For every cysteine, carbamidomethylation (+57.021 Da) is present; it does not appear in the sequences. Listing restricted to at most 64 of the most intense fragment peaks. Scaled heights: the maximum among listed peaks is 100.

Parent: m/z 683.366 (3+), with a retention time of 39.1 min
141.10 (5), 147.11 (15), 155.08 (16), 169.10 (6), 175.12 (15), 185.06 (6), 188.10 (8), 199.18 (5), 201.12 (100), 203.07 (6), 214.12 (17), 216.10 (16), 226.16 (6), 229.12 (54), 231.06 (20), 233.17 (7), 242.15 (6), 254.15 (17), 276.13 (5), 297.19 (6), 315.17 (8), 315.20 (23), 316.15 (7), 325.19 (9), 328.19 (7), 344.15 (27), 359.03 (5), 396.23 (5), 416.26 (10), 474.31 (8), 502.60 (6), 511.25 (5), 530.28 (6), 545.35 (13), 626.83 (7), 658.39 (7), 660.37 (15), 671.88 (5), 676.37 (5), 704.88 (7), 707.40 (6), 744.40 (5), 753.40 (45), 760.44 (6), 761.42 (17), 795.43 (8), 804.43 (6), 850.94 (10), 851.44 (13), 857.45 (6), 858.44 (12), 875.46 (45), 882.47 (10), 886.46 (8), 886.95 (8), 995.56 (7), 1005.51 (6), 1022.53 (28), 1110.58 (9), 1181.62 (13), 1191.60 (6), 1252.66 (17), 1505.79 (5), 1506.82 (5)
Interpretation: DIVNTPGVAADLSHIETPAK
Probability correct: 99%
Other contenders: none in contention
Elemental formula: C89H146N24O31
Calculated mass: 2047.0586 Da
Termini: one end was not made by the enzyme
Order taken from the database: D1-I2, N4-T5, I15-E16, P18-A19
Explained peaks:
141.10 → internal PA-CO
147.11 → y1
155.08 → internal PG
169.10 → internal PA
188.10 → internal NT-CO
201.12 → a2
214.12 → internal VN
216.10 → internal NT
229.12 → b2
242.15 → internal VAA
254.15 → internal PGV
297.19 → y3-H2O
315.17 → internal VNT
315.20 → y3
316.15 → internal DLS
325.19 → internal PGVA
328.19 → b3
396.23 → internal PGVAA
416.26 → y4
511.25 → internal PGVAAD
626.83 → y12++
658.39 → y6
676.37 → y13++
704.88 → y14++
744.40 → y15-H2O++
753.40 → y15++
795.43 → y7
858.44 → b17-H2O++
882.47 → y8
995.56 → y9
1110.58 → y10
1181.62 → y11
1252.66 → y12
1505.79 → y15

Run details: Digestion enzyme: trypsin. The instrument was Q Exactive HF.